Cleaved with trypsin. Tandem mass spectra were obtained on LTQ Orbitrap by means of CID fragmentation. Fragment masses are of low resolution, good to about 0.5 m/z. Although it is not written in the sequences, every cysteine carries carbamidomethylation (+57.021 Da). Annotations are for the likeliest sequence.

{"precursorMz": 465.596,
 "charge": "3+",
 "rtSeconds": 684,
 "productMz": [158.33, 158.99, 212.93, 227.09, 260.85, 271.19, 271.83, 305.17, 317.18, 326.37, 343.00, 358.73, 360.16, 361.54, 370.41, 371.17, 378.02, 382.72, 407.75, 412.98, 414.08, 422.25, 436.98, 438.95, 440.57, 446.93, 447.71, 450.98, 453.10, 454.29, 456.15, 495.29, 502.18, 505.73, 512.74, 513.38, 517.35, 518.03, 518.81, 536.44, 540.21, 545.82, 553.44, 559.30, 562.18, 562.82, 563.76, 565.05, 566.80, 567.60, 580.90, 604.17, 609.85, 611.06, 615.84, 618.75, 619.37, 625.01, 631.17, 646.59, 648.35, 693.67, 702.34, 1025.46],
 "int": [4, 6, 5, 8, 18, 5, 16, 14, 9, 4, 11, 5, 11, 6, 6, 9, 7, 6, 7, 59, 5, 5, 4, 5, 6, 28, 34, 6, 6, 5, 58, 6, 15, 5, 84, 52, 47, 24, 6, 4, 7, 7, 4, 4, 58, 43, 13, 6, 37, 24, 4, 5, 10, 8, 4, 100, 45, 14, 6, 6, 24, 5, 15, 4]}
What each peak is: b_2 = 158.99, y_3 = 317.18, b_12³⁺ = 360.16, b_4 = 371.17, b_8²⁺ = 382.72, y_13³⁺ = 412.98, b_9²⁺ = 447.71, y_6 = 502.18, y_11²⁺ = 512.74, y_12²⁺ = 562.18, y_13-H2O²⁺ = 609.85, y_13²⁺ = 618.75, b_14²⁺ = 625.01, y_7 = 631.17, y_8 = 702.34
Peptide: SALVGHKAEGGAGLK (prob. 0.99)
Modified residues: none
Calculated monoisotopic mass: 1393.7678 Da
Bond coverage: 8 of 14
Order not shown by the fragments: S1-A2, G5-K7, G10-A12, G13-L14